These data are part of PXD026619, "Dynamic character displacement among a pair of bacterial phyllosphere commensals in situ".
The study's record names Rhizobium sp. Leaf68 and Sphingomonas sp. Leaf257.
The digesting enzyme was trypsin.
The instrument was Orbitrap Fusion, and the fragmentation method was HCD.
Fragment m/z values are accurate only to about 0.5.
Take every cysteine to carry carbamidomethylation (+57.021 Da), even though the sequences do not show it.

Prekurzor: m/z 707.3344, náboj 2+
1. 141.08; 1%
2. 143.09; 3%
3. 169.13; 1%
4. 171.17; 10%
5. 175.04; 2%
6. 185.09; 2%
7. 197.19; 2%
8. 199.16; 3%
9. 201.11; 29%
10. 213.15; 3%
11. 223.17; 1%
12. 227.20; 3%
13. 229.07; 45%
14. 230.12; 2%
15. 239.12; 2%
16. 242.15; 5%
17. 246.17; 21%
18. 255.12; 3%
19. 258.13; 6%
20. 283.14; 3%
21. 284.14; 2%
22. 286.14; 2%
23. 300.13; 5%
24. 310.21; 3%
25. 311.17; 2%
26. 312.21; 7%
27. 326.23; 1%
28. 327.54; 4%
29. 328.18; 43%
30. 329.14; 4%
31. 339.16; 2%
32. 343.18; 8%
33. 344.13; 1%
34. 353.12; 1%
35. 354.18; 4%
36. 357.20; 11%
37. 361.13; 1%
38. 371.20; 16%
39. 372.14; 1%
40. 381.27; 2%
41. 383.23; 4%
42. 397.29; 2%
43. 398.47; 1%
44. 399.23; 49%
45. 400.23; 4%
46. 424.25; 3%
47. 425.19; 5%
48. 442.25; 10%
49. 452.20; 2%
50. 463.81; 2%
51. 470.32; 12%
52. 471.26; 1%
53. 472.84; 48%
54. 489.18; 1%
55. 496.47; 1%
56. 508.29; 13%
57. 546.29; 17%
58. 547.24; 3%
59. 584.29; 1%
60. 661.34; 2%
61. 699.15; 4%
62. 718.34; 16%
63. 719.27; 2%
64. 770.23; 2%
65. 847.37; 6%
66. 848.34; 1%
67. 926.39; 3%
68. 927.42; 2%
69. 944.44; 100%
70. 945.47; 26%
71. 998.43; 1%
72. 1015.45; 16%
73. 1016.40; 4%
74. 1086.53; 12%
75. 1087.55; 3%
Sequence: DIVAAPEGDGQDAR (prob. 99%)
Matched intensity: 81%
Cleavages seen: 9 of 13
Neutral mass: 1412.654 Da
Stretches of unproven order: D1-I2, G10-D12, A13-R14
Fragment matches: a2+ (201.11); b2+ (229.07); y2+ (246.17); a3+ (300.13); b3-H2O+ (310.21); b3+ (328.18); y3-H2O+ (343.18); a4+ (371.20); b4+ (399.23); b4+ 13C (400.23); y8++ (424.25); a5+ (442.25); b5+ (470.32); y9++ (472.84); y10++ (508.29); y5+ (546.29); y5+ 13C (547.24); y6+ (661.34); y7+ (718.34); y7+ 13C (719.27); y8+ (847.37); y8+ 13C (848.34); y9-H2O+ (926.39); y9+ (944.44); y9+ 13C (945.47); y10+ (1015.45); y10+ 13C (1016.40); y11+ (1086.53); y11+ 13C (1087.55)